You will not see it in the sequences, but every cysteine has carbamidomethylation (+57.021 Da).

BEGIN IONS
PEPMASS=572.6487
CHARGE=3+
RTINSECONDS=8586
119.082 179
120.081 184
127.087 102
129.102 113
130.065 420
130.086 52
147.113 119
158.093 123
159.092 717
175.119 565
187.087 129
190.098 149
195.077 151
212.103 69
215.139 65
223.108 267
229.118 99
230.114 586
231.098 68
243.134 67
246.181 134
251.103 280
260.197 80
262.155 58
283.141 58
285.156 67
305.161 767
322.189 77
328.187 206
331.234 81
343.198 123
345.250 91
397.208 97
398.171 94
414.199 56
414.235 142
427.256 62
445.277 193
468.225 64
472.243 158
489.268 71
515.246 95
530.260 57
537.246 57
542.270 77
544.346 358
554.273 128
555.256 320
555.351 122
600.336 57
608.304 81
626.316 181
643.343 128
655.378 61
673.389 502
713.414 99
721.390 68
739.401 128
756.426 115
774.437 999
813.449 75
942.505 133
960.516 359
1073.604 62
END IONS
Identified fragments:
y1-H2O	129.102
y1-NH3	130.086
y1	147.113
immonium W	159.092
b2-H2O	212.103
int(IE-CO)	215.139
int(EV)	229.118
b2	230.114
int(TE)	231.098
int(IE)	243.134
y2	260.197
int(VNA)	285.156
y3	331.234
b3	343.198
int(EVNA)	414.199
int(IEK(carb))	414.235
y4	445.277
b4	472.243
int(LWTE)	530.260
y5	544.346
b5-NH3	626.316
b5	643.343
y6-H2O	655.378
y6	673.389
b6-NH3	739.401
b6	756.426
y7	774.437
b7	942.505
y8	960.516
y9	1073.604
Peptide call: TQIEK(carb)LWTEVNALK (confidence 90%)
Calculated mass: 1714.9254 Da | Mass error: -0.6 ppm | Intensity explained: 52% | Bond coverage: 12 of 13 | Species: Homo sapiens | Precursor neutral mass: 1714.924 Da

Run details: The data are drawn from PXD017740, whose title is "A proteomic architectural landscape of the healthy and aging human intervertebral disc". Source organism: Homo sapiens. Sample conditions: material: intervertebral disc; extract: 4M guanidine hydrochloride extract, tryptic peptides; fraction: high pH reversed-phase fraction 2. The sample was digested using trypsin. Spectra from Orbitrap Fusion Lumos, fragmentation method HCD.